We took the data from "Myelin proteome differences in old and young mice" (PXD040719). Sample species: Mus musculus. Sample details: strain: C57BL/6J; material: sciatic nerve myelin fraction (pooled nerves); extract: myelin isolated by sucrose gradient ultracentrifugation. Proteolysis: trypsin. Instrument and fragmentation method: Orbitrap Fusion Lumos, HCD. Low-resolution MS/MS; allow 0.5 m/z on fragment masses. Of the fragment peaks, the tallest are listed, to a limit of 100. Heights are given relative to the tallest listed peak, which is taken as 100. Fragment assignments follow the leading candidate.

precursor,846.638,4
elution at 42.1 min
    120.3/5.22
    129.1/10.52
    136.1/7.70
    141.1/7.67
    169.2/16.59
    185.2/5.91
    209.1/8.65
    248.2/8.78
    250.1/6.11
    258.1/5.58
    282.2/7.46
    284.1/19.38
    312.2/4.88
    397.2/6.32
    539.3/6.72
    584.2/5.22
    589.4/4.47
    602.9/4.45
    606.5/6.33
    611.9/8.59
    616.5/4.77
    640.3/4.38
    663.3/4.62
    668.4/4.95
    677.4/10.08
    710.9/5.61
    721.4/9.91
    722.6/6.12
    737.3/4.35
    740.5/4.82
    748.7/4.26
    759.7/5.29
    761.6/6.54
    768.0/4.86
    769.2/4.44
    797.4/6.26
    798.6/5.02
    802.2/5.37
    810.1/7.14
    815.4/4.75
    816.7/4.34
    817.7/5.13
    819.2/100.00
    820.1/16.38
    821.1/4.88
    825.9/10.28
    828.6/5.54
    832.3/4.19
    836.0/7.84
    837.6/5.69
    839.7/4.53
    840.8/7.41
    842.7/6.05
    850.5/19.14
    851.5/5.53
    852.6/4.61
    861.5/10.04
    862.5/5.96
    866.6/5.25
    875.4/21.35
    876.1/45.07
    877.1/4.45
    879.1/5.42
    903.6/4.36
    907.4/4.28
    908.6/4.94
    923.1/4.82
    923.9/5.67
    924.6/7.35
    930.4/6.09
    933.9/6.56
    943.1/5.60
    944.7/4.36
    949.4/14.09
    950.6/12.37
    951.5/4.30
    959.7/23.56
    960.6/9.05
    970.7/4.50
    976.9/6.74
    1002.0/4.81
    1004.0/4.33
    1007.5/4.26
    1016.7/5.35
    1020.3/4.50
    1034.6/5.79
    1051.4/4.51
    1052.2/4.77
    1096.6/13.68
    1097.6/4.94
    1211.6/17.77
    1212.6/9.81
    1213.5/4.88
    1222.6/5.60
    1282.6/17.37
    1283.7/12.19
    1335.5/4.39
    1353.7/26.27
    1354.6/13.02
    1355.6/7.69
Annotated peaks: y2 +CK = 250.1, y6 = 721.4, y7 +E = 850.5, y8 +V = 949.4, y9 +F = 1096.6, y10 +D = 1211.6, y11 +A = 1282.6, b2 +AH = 209.1, b3 +C = 312.2, b7 = 740.5, b11 = 1222.6, b11++ = 611.9, b15++ = 819.2, b16++ +L = 875.4, b18++ +PA = 959.7, y1-H2O = 129.1, y5-NH3 = 589.4, a3 = 284.1, b12++ or y12++ = 677.4, y12 or b12 = 1353.7, immonium F = 120.3, y9 isotope = 1097.6, y10 isotope = 1212.6, y11 isotope = 1283.7
Candidates:
* AHCLSEVEHDTMPADLPAIAADFVEDQEVCK	firm, 99%
PTMs: none; Formula: C144H223N37O51S3; Calculated monoisotopic mass: 3382.5156 Da; Matched intensity: 43%; Cleavages seen: 14 of 30; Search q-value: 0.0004; Protein: Albumin (Alb, P07724); Organism: Mus musculus; Precursor neutral mass: 3382.523 Da